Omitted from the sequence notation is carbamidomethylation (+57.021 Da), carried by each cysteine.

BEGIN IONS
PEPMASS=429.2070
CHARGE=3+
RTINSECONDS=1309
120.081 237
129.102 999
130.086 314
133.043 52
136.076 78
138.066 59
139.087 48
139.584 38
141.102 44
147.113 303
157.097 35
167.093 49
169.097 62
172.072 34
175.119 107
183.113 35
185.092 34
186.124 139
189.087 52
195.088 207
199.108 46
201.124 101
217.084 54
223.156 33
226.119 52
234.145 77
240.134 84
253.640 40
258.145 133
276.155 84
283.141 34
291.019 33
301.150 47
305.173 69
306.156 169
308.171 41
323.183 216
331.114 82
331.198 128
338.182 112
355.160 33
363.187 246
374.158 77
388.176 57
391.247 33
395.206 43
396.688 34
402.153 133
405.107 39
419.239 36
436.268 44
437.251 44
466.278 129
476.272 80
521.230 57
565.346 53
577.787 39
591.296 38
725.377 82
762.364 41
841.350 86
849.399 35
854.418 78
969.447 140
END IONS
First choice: MGKDECVYRK (99%)
Chemical formula: C53H88N16O17S2 | Mass error: +2.9 ppm | Bonds covered: 7 of 9 | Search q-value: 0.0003 | Source protein: Sulfatase-modifying factor enzyme-like domain-containing protein (TDE_2515, Q73JX2) | Species: Treponema denticola | Precursor neutral mass: 1284.599 Da | Order not fixed by the main ion series: G2-K3, Y8-R9
Assignments:
129.102,y1-H2O
130.086,y1-NH3
147.113,y1
969.447,y7
402.153,b7-NH3^2+
466.278,y3
725.377,y5
854.418,y6
136.076,imm. Y
565.346,y4
133.043,imm. C(cam)
301.150,internal-GKD
405.107,internal-DEC
577.787,y9^2+
419.239,internal-VYR

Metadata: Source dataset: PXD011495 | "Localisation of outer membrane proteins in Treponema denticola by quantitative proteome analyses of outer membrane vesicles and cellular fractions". Organism of origin: Treponema denticola ATCC 35405. Conditions of this sample: strain: ATCC 35405. Protein cleavage by trypsin. Spectra from Q Exactive, fragmentation method HCD.